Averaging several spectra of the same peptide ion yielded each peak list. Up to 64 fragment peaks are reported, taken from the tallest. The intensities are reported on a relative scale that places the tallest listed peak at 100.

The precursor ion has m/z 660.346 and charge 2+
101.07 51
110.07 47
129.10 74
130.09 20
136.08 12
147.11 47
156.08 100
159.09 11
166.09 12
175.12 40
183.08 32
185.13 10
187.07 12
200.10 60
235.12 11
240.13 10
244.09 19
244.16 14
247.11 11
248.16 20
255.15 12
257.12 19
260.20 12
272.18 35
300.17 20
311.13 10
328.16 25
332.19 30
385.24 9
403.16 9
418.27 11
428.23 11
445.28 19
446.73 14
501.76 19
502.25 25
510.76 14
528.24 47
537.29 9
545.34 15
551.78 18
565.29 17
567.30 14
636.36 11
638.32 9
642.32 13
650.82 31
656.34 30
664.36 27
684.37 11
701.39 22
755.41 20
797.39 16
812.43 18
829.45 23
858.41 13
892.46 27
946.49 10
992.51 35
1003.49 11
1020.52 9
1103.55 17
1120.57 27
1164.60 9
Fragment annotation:
y1	156.08
y2	257.12
y5	528.24
y6	656.34
y7	755.41
y8	892.46
y8^2+	446.73
y9	1020.52
y9^2+	510.76
y10^2+	567.30
b2	300.17
b3	428.23
b4	565.29
b5	664.36
y6-18	638.32
y9-17	1003.49
y9-18^2+	501.76
y9-17^2+	502.25
a2	272.18
a4	537.29
a5	636.36
imm(Q)	101.07
imm(H)	110.07
imm(W)	159.09
Best candidate: WLQHVKPSSTH (confident)
Mods: none; Calculated mass: 1318.6782 Da; Explained intensity: 42%; Cleavages seen: 8 of 10; From protein: Histidine/lysine/arginine/ornithine transport system permease protein HisM (hisM, P0AEU3); Protein positions: 228-238; Species: Escherichia coli; Stretches of unproven order: P7-S9

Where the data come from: Origin (species): Escherichia coli. Fragmentation type: HCD.